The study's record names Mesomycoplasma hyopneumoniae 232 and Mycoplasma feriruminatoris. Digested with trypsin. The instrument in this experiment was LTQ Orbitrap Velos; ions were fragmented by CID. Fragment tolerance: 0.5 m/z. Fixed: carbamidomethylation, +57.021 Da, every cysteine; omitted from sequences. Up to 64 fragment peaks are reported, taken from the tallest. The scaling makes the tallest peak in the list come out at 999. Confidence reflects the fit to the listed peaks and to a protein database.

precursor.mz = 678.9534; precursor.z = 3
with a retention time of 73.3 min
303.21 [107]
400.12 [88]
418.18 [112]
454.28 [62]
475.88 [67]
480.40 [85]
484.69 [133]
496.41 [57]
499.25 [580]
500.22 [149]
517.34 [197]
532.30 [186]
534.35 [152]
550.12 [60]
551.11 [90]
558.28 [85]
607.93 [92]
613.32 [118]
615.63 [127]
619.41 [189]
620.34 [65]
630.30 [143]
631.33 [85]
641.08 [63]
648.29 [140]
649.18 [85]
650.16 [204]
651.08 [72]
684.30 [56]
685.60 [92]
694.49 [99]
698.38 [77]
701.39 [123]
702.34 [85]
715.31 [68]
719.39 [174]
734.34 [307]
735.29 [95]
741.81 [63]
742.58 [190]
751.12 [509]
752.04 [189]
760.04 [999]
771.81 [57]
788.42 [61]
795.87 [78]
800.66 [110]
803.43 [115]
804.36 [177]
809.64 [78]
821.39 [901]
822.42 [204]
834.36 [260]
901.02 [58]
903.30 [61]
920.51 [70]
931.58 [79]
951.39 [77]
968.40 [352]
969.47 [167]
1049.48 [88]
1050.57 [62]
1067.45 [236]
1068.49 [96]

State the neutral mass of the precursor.
Taking the proton mass 1.00728 off the m/z and then multiplying by 3 gives 2033.838 Da.

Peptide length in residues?
It has 18 residues.

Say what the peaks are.
y2 303.21, b4 or y3 418.18, b5-H2O 499.25, b5 517.34, y4 532.30, b10 2+ 534.35, y9 2+ 558.28, b11 2+ 607.93, y10 2+ 615.63, y5 619.41, b6-H2O 630.30, b6 648.29, y12 2+ 694.49, b7-H2O 701.39, b7 719.39, y6 734.34, y6 isotope 735.29, y13 2+ 760.04, b8-H2O 788.42, y7-NH3 804.36, y7 821.39, y7 isotope 822.42, y16-H2O 2+ 901.02, b9 920.51, y8-NH3 951.39, y8 968.40, y8 isotope 969.47, b10-H2O 1049.48, b10-H2O isotope 1050.57, b10 1067.45, b10 isotope 1068.49

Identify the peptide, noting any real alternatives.
ESSNVMASNFFSDSNDQR
Certainty: 99%